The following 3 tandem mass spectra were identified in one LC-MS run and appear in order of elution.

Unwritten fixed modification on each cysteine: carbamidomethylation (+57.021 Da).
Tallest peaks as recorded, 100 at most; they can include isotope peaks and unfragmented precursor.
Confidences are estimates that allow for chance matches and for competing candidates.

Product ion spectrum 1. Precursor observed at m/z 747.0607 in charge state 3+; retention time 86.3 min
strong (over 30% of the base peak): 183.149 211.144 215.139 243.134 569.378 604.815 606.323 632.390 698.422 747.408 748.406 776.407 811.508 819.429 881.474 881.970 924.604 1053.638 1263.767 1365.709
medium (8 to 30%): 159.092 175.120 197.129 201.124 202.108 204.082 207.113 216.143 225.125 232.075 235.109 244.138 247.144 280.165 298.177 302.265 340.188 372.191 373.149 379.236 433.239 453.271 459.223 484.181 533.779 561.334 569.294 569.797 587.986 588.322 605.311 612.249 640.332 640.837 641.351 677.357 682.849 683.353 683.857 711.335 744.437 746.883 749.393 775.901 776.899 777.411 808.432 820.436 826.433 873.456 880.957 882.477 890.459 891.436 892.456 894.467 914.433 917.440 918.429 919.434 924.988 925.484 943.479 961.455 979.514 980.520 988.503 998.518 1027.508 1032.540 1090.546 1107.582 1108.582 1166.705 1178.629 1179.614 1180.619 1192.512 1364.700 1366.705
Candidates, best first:
#1 ELFSPLSVWAQSMSIKGTGAK with an M+2 precursor (90%)
Modifications: none
Ion assignments:
159.092  immonium W
201.124  y2-NH3
215.139  a2
216.143  a2+i
225.125  b2-H2O
243.134  b2
244.138  b2+i
280.165  int. SPL-H2O
298.177  int. SPL
372.191  b3-H2O
433.239  y5
459.223  b4-H2O
561.334  y6
682.849  y13^2
683.353  y13^2+i
683.857  y13^2+2i
744.437  y8-NH3
775.901  y15^2
776.407  y15^2+i
873.456  b8
880.957  y17^2
894.467  b16-NH3^2
979.514  y10
980.520  y10+i
1090.546  y11-NH3
1107.582  y11
1108.582  y11+i
1178.629  y12
1364.700  y13
1365.709  y13+i
1366.705  y13+2i

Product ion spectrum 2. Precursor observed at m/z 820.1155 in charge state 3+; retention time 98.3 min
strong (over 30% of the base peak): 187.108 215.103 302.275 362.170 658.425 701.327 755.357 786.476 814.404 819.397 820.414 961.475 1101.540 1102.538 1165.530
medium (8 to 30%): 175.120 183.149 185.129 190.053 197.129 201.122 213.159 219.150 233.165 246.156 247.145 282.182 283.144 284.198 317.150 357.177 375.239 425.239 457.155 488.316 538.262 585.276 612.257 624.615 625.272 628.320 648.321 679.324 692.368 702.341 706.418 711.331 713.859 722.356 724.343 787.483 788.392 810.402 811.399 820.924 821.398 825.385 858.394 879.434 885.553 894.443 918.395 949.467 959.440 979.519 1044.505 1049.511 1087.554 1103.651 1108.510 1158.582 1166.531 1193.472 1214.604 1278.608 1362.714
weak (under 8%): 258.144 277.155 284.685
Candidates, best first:
#1 ALVTDQESAKDPVAFVQGLLSLR with an M+1 precursor (95%)
Modifications: none
Ion assignments:
175.120  y1
185.129  b2
284.198  b3
375.239  y3
488.316  y4
628.320  b6
658.425  y6
786.476  y7
787.483  y7+i
885.553  y8
1103.651  y10
1158.582  b11

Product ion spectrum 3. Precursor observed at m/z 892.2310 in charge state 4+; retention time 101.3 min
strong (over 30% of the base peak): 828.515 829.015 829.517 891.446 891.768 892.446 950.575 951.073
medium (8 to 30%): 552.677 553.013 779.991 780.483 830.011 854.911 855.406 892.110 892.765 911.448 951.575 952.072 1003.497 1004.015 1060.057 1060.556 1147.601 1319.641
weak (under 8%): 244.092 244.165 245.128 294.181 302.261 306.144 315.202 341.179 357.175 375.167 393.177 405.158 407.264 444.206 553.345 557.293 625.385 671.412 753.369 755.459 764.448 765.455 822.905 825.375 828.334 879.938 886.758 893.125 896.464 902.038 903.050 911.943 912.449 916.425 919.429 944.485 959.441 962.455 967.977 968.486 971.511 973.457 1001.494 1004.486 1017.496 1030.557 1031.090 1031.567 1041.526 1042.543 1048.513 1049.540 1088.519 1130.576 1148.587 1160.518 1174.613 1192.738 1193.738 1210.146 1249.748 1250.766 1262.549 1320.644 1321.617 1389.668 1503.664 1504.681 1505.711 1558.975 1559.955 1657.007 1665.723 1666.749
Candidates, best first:
#1 SAFSLEDGKLVGDWCPFPPVLGPLVLGRLEPAK with an M+1 precursor (90%)
Modifications: only the fixed ones
Ion assignments:
245.128  int. PF
294.181  int. PPV
306.144  b3
315.202  y3
375.167  b4-H2O
393.177  b4
405.158  int. CPF
407.264  int. PPVL
552.677  y16^3
553.013  y16^3+i
553.345  y16^3+2i
625.385  y12^2
753.369  b14^2
779.991  y15^2
828.515  y16^2
829.015  y16^2+i
829.517  y16^2+2i
830.011  y16^2+3i
902.038  y17^2
950.575  y18^2
951.073  y18^2+i
951.575  y18^2+2i
952.072  y18^2+3i
1048.513  b10
1130.576  b11-NH3
1147.601  b11
1192.738  y11
1193.738  y11+i
1249.748  y12
1319.641  b13
1320.644  b13+i
1505.711  b14
1558.975  y15
1665.723  b15

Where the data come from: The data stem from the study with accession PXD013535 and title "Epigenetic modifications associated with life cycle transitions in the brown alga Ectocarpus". The sample derives from Ectocarpus siliculosus. The sample: strain: Ec32; material: histones from isolated nuclei; extract: acid-extracted histones, SDS-PAGE gel band, protease digest. Enzyme used for proteolysis: trypsin. Fragmentation: HCD; instrument: Q Exactive HF-X.